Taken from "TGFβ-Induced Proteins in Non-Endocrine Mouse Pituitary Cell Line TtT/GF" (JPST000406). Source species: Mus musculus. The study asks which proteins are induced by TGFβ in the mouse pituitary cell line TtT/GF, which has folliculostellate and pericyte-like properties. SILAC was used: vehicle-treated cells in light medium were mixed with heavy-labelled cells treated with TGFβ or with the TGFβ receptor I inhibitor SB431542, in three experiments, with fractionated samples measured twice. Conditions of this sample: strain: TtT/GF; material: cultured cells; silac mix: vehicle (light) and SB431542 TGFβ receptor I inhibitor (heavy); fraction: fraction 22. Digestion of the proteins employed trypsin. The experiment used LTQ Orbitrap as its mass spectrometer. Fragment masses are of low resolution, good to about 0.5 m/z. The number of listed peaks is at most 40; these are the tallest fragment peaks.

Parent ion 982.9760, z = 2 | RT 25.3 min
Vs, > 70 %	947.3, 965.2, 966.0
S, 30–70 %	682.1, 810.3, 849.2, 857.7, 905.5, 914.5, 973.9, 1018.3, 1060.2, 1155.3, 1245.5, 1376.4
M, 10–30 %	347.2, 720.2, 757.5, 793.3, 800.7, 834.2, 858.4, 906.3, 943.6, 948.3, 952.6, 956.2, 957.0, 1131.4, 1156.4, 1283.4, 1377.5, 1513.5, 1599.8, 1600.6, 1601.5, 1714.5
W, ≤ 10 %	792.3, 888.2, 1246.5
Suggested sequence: HLNSHMNALHQGMQANR[+6.0201]
Assignment confidence: 99%
Other contenders: n/a
Mass error: +3.1 ppm
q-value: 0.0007
Observed mass: 1963.937 Da
Matched peaks: y6 at 682.1, b6 at 720.2, y13++ at 757.5, y7-NH3 at 793.3, y14++ or b14++ at 800.7, y7 at 810.3, b7 at 834.2, y15++ at 857.7, b8-NH3 at 888.2, y16++ at 914.5, y8 at 947.3, y8 isotope at 948.3, prec-H2O++ at 973.9, b9 at 1018.3, y9 at 1060.2, y10 at 1131.4, b10 at 1155.3, b10 isotope at 1156.4, y11 at 1245.5, y11 isotope at 1246.5, b11 at 1283.4, y12 at 1376.4, y12 isotope at 1377.5, y13 at 1513.5, y14 at 1600.6, y14 isotope at 1601.5, y15 at 1714.5